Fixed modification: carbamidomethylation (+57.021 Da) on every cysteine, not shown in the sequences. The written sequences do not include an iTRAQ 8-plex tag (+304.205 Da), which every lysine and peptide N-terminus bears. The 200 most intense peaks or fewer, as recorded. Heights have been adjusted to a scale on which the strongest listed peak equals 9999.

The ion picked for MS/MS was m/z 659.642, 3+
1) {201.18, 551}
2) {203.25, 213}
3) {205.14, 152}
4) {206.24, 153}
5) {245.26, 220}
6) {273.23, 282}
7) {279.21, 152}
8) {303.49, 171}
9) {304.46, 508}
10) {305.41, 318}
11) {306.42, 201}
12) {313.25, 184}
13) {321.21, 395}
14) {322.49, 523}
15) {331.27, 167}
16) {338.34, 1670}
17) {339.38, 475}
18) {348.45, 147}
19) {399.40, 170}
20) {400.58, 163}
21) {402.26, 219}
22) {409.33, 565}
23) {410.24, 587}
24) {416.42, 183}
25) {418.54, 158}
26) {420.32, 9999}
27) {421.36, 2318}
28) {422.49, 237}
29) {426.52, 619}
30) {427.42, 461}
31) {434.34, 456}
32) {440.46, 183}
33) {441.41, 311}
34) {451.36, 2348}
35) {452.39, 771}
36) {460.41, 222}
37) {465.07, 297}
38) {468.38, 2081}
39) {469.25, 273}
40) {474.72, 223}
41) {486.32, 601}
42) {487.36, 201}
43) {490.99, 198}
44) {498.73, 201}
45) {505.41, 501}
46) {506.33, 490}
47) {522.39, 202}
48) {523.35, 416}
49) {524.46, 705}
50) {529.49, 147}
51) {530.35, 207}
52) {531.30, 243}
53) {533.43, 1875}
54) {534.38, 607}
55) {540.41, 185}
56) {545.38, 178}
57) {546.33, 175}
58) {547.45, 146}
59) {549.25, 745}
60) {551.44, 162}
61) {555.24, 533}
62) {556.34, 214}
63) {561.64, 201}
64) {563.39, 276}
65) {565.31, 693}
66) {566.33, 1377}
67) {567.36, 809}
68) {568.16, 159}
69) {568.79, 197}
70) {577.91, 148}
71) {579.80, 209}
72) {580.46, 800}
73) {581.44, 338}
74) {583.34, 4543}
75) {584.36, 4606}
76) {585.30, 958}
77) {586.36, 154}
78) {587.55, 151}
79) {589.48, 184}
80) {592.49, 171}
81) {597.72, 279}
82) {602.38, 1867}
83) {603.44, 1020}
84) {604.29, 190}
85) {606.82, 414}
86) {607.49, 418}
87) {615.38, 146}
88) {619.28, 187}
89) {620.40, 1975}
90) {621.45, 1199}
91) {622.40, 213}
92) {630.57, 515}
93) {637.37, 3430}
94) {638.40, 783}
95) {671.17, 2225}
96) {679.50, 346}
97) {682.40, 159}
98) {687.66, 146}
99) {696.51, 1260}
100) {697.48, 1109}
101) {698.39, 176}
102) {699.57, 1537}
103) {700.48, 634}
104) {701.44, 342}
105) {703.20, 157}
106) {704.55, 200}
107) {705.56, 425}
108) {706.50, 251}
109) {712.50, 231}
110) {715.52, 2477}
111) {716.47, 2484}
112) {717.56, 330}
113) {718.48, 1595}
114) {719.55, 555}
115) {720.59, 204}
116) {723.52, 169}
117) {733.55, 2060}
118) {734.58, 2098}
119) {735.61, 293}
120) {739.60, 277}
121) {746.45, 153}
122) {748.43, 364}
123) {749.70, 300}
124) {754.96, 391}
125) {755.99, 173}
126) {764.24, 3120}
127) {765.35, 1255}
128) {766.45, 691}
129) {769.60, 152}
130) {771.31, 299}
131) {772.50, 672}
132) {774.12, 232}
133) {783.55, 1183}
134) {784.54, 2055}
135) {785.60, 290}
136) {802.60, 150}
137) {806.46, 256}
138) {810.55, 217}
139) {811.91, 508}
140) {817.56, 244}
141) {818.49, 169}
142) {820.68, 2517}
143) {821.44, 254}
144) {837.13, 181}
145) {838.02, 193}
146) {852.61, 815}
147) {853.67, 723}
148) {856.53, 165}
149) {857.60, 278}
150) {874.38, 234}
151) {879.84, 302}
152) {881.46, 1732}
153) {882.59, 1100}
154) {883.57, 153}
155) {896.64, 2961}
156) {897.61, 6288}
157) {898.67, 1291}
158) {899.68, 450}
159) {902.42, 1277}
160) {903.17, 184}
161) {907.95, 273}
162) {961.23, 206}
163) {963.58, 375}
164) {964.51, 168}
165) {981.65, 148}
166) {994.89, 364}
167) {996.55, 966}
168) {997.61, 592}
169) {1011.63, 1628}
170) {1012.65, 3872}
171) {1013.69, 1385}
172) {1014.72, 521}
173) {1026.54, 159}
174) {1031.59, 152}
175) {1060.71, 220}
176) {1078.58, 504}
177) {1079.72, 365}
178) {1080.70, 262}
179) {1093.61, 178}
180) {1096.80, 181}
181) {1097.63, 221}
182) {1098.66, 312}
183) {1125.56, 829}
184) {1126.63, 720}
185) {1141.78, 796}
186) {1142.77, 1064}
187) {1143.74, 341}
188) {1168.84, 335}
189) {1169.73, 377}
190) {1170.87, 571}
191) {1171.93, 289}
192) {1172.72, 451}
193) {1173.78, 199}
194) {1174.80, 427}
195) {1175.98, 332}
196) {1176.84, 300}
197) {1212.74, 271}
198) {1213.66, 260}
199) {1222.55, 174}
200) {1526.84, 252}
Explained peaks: y2-NH3 at 321.21; y2 at 338.34; y3-NH3 at 434.34; y3 at 451.36; y3 isotope at 452.39; b1 at 468.38; b1 isotope at 469.25; y4 at 580.46; y4 isotope at 581.44; y5-NH3 at 620.40; y5 at 637.37; y5 isotope at 638.40; b8 2+ at 671.17; b9 2+ at 699.57; b3 at 718.48; b3 isotope at 719.55; b10 2+ at 764.24; b11 2+ at 820.68; y7 at 852.61; b4 at 881.46; b4 isotope at 882.59; b5 at 996.55; b5 isotope at 997.61; b6 at 1125.56; b6 isotope at 1126.63; b10 at 1526.84
Peptide: YSYYDESQGEIYR (very high)
Modifications: only the fixed ones
Calculated monoisotopic mass: 1975.9106 Da
Bonds covered: 9 of 12

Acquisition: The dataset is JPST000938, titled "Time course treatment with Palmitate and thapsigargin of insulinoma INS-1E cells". Sample origin: Rattus rattus. Recorded for this sample: material: INS-1E insulinoma cells; strain: INS-1E. Protease used: trypsin. The spectra come from LTQ Orbitrap Velos, and fragmentation was by CID. Expect fragment mass errors of up to 0.5 m/z.